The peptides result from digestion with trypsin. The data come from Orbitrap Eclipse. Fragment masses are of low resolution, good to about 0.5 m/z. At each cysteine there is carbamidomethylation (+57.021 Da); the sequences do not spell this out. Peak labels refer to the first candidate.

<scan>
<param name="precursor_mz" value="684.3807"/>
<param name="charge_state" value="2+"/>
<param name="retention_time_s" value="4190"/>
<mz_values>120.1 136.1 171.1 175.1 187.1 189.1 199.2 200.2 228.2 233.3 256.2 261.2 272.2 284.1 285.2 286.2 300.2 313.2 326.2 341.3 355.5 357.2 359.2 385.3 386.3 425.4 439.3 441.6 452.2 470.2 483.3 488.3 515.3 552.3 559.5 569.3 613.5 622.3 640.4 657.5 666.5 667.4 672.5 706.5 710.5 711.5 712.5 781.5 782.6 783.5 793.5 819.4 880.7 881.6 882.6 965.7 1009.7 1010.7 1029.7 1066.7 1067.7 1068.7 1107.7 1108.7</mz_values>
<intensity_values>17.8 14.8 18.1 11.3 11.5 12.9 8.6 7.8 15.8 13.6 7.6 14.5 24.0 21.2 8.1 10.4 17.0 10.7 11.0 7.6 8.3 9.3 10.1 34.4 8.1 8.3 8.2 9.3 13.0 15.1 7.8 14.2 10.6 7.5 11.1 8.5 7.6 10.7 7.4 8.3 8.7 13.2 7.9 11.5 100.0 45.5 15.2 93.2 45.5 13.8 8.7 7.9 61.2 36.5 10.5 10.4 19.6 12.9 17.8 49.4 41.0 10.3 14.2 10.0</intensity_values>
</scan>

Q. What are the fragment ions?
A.
ion	m/z
b2-18	171.1
y1	175.1
b2	189.1
y2	272.2
b4-18	341.3
b4	359.2
y3	385.3
y3 isotope	386.3
b5-18	470.2
y4-17	483.3
b5	488.3
b6-18	569.3
y5	613.5
b7-18	640.4
y6	710.5
y6 isotope	711.5
y7	781.5
y7 isotope	782.6
y8	880.7
y8 isotope	881.6
y9	1009.7
y9 isotope	1010.7
y10	1066.7
y10 isotope	1067.7

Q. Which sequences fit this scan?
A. STLGEVAPLDIPR (prob. 99%)

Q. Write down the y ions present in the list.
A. y1, y2, y3, y5, y6, y7, y8, y9 and y10.

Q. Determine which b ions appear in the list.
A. b2, b4 and b5.